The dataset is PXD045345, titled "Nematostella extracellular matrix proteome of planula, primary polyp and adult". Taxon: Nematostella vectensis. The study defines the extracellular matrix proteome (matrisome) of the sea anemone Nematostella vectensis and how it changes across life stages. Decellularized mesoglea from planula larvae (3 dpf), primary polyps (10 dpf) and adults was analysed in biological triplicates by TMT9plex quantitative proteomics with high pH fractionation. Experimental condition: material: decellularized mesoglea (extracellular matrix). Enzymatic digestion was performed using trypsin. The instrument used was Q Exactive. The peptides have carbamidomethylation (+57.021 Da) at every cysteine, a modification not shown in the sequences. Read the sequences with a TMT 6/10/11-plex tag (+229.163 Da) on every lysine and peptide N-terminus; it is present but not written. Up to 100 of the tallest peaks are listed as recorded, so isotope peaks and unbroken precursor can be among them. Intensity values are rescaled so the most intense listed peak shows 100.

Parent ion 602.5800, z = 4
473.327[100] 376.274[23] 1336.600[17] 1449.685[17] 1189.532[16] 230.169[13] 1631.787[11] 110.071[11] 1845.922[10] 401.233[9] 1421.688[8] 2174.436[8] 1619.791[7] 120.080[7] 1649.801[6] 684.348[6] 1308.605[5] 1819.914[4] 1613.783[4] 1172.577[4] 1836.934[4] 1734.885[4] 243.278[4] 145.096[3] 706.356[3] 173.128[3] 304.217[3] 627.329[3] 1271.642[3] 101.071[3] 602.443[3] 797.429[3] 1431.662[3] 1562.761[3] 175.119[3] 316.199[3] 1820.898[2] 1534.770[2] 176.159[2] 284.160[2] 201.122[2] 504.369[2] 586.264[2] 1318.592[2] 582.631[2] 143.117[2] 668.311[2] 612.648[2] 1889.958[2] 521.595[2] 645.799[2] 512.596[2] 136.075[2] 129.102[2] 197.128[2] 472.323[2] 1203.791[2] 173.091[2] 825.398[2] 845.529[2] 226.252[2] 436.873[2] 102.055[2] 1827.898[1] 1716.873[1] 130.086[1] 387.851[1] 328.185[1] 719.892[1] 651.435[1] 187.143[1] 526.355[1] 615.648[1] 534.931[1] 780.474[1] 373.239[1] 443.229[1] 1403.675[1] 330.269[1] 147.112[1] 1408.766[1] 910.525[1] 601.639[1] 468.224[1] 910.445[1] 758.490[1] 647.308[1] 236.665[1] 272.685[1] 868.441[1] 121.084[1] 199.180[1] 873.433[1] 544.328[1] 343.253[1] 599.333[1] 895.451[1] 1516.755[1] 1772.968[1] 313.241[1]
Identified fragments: y1 at 376.274 | y2 at 473.327 | y3++ at 272.685 | y5 at 758.490 | y6 at 845.529 | b2 at 401.233 | b4 at 627.329 | b5 at 684.348 | b6 at 797.429 | b9 at 1189.532 | b10 at 1336.600 | b11 at 1449.685 | b12 at 1562.761 | b13 at 1649.801 | y3-H2O at 526.355 | b10-H2O at 1318.592 | b11-H2O at 1431.662 | b13-H2O at 1631.787 | b15-H2O at 1845.922 | a2 at 373.239 | a4 at 599.333 | a10 at 1308.605 | a11 at 1421.688 | a12 at 1534.770 | internal TA-CO at 145.096 | internal TA at 173.091 | internal IS-CO at 173.128 | internal IS at 201.122 | imm. Q at 101.071 | imm. E at 102.055 | imm. F at 120.080 | tag ion at 230.169 | imm. F isotope at 121.084
Top hit: GNPEGIQPEFLISLTAPK with a calcium ion in place of two protons (+37.947 Da); the site is not settled
Match probability: 90%
Other candidates: none
Organism: Nematostella vectensis; Neutral mass: 2406.291 Da